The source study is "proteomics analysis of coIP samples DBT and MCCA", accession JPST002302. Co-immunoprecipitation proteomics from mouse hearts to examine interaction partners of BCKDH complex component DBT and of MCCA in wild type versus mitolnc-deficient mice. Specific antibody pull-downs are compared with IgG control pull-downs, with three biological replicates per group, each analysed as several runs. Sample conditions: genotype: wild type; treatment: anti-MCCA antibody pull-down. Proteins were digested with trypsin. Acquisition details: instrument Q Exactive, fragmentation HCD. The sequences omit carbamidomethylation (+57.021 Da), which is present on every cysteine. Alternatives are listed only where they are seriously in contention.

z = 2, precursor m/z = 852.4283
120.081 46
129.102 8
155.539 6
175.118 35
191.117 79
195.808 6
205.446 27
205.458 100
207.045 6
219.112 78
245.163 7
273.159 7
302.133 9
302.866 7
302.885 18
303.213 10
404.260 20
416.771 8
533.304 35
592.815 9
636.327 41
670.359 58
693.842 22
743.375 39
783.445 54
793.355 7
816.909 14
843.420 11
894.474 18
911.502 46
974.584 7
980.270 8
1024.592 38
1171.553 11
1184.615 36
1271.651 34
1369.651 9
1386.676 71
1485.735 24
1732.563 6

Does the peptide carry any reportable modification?
None.

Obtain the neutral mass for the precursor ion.
Neutral mass = 2 × (m/z − 1.00728) = 1702.842 Da.

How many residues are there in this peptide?
14 amino acid residues.

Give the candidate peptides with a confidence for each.
AFVDSCLQLHETKR
Conf.: confident, 99%

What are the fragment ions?
  120.081 imm. F
  175.118 y(1)
  191.117 a(2)
  219.112 b(2)
  302.133 int(VDS)
  303.213 y(2)
  404.260 y(3)
  533.304 y(4)
  592.815 y(9)++
  636.327 y(10)++
  670.359 y(5)
  693.842 y(11)++
  743.375 y(12)++
  783.445 y(6)
  793.355 b(7)
  816.909 y(13)++
  843.420 parent-H2O++
  894.474 y(7)-NH3
  911.502 y(7)
  1024.592 y(8)
  1171.553 b(10)
  1184.615 y(9)
  1271.651 y(10)
  1369.651 y(11)-NH3
  1386.676 y(11)
  1485.735 y(12)

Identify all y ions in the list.
y1, y2, y3, y4, y5, y6, y7, y8, y9, y10, y11, y12 and y13.

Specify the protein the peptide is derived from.
Long-chain specific acyl-CoA dehydrogenase, mitochondrial (Acadl, P51174), residues 346 to 359.

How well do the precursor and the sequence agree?
Error -2.4 ppm vs. calculated m/z 852.4303.